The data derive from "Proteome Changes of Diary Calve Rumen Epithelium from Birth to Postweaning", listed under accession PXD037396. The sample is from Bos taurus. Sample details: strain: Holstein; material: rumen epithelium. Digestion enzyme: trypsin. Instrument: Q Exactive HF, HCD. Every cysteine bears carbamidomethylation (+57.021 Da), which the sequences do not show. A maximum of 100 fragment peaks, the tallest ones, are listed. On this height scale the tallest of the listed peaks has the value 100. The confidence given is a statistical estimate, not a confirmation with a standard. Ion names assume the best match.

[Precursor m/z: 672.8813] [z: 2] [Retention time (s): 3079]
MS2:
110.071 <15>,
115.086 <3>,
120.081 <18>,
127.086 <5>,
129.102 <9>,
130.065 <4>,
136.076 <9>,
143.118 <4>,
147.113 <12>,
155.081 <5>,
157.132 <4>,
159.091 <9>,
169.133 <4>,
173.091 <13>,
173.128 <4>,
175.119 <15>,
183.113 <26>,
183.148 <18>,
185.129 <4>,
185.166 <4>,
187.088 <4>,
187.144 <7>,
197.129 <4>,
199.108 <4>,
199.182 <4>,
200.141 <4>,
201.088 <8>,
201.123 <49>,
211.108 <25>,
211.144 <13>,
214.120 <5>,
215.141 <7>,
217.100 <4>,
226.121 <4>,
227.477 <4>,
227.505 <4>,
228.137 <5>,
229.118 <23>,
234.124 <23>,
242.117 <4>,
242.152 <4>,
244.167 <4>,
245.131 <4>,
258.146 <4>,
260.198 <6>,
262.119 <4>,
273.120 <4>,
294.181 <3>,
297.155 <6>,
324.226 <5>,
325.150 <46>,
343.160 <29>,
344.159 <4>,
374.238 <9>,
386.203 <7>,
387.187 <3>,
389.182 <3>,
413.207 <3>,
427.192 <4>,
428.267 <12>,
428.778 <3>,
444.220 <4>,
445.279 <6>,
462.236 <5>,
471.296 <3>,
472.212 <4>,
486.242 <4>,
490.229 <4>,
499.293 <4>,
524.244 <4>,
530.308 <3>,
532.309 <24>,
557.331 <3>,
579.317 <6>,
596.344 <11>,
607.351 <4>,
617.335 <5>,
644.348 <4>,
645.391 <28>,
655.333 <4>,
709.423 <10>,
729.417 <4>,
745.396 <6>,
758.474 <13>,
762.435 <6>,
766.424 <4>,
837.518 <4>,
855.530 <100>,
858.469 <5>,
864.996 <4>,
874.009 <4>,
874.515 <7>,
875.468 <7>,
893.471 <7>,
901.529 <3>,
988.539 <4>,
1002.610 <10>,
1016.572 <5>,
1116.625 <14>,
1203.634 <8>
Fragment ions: y1 (147.11); y2 (260.20); y3 (374.24); y4 (445.28); y5 (532.31); y6 (645.39); y7 (758.47); y8 (855.53); y8^2+ (428.27); y9 (1002.61); y10 (1116.63); b2 (229.12); b3 (343.16); b4 (490.23); y1-H2O (129.10); y8-H2O (837.52); b2-H2O (211.11); b3-H2O (325.15); b4-H2O (472.21); a2 (201.12); a4 (462.24); internal PI-CO (183.15); internal PI (211.14); internal VN (214.12); internal NF-CO (234.12); internal NF (262.12); internal SAN (273.12); internal PIL (324.23); internal LSAN (386.20); internal FPIL (471.30); internal PILSAN (596.34); immonium F (120.08)
Rank 1: EVNFPILSANIK - 99%
Modified residues: none
Formula: C62H101N15O18
Precursor mass error: +2.3 ppm
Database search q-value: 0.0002
Protein match: 5'-nucleotidase (NT5E, Q05927)
Position in protein: 134-145
Protein's organism: Bos taurus
Measured neutral mass: 1343.748 Da
Order not shown by the fragments: E1-V2